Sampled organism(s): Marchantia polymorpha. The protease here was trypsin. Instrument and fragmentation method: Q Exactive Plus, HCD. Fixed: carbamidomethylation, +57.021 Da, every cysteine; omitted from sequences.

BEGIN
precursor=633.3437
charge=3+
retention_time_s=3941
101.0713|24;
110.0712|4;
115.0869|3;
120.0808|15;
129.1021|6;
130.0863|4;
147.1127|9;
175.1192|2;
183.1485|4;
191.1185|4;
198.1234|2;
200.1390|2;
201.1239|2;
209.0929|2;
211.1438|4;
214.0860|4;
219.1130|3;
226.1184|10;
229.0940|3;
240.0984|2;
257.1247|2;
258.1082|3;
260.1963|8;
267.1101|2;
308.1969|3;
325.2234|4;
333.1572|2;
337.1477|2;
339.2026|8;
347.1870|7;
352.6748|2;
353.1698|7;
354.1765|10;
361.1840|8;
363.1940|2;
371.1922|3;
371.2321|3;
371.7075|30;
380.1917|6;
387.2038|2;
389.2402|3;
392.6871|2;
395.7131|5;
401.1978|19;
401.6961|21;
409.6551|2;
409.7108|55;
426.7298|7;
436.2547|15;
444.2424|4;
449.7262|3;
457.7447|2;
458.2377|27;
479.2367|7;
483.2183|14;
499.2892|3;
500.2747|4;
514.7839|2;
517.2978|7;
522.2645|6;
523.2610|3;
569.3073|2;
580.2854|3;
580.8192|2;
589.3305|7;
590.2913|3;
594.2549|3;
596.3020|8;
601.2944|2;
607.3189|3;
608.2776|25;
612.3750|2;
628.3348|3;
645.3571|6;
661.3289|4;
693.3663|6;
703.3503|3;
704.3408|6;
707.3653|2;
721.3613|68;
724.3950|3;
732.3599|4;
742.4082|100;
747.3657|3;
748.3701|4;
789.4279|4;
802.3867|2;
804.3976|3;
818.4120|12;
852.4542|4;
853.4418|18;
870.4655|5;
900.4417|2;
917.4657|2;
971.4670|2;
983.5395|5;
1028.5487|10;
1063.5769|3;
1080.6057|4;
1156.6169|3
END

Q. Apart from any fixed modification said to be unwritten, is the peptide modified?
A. No, nothing to report.

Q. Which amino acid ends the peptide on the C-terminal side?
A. Lysine, symbol K.

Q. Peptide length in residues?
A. Length: 16 residues.

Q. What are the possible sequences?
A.
1. NNIHELPPLQPQQELK (very high)

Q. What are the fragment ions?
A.
immonium Q 101.0713
immonium H 110.0712
y1-H2O 129.1021
y1-NH3 130.0863
y1 147.1127
int(LP-CO) 183.1485
int(QP-CO) 198.1234
int(LP) 211.1438
int(QP) 226.1184
b2 229.0940
int(QE-H2O) 240.0984
int(QQ) 257.1247
int(QE) 258.1082
y2 260.1963
int(HE) 267.1101
int(LPP) 308.1969
int(PLQ) 339.2026
b6-NH3++ 352.6748
int(QPQ) 354.1765
b6++ 361.1840
y6-NH3++ 363.1940
int(QEL) 371.1922
y3-H2O 371.2321
y6++ 371.7075
int(IHE) 380.1917
y3 389.2402
b7-NH3++ 401.1978
b7++ 409.7108
y7-H2O++ 426.7298
int(PPLQ) 436.2547
b8-NH3++ 449.7262
b8++ 458.2377
b4 479.2367
int(PQQE) 483.2183
y4-H2O 499.2892
y4-NH3 500.2747
b9++ 514.7839
y4 517.2978
a5 580.2854
y10-NH3++ 580.8192
y10++ 589.3305
int(PQQEL) 596.3020
b5 608.2776
y5-NH3 628.3348
y5 645.3571
a6 693.3663
b6-H2O 703.3503
b6-NH3 704.3408
b6 721.3613
y6-H2O 724.3950
y6 742.4082
b7 818.4120
y7-H2O 852.4542
y7-NH3 853.4418
y7 870.4655
b9 1028.5487
y9-NH3 1063.5769
y9 1080.6057
b10 1156.6169

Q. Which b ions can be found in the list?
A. b2, b4, b5, b6, b7, b8, b9 and b10.

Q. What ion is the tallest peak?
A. The annotation at m/z 742.4082 is y6, which stands for the last 6 residues (PQQELK), charge 1+.